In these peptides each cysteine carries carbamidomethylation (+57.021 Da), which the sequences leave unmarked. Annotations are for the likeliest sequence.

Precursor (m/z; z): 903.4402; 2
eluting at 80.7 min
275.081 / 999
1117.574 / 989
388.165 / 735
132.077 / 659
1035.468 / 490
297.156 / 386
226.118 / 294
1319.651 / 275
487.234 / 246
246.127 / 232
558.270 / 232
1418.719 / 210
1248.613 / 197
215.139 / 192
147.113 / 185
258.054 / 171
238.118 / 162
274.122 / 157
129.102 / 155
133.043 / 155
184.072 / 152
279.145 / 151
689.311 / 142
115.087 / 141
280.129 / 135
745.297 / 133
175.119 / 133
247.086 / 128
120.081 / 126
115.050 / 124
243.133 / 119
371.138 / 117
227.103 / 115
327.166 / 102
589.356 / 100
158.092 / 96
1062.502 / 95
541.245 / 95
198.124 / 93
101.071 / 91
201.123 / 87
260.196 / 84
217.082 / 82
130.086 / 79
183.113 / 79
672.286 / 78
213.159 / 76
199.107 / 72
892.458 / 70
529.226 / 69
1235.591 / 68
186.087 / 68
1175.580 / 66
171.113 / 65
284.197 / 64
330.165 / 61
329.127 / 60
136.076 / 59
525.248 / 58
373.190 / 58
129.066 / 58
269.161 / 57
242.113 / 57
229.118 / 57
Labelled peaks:
y1	147.113
y2	260.196
y5	589.356
y8	892.458
y10	1117.574
y11	1248.613
y12	1319.651
y13	1418.719
b2	275.081
b3	388.165
b4	487.234
b5	558.270
b6	689.311
y1-H2O	129.102
y1-NH3	130.086
b2-NH3	258.054
b3-NH3	371.138
b5-NH3	541.245
b6-NH3	672.286
a2	247.086
VA internal	171.113
PQ-CO internal	198.124
DL-CO internal	201.123
IV internal	213.159
DT internal	217.082
PQ internal	226.118
DL internal	229.118
CI-CO internal	246.127
CI internal	274.122
IVA internal	284.197
PQT internal	327.166
TDL internal	330.165
CIV internal	373.190
PQTSD internal	529.226
immonium Q	101.071
immonium C(cam)	133.043
Sequence: NCIVAMPQTSDTDLLK - 99%
Mods: only the fixed ones; Molecular formula: C75H128N20O27S2; Theoretical neutral mass: 1804.8699 Da; Protein match: Aminopeptidase (bma-pam-1, A0A0H5S2I9); Position in protein: 763-778; Measured neutral mass: 1804.866 Da

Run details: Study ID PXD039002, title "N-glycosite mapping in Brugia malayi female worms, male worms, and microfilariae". The sample is from Brugia malayi. The sample: material: microfilariae; time: microfilariae; treatment: PNGase F deglycosylation in 18O water; extract: total tryptic peptides (no enrichment). The protein sample was treated with trypsin for digestion. Mass spectrometer: Q Exactive. Fragmentation method: HCD.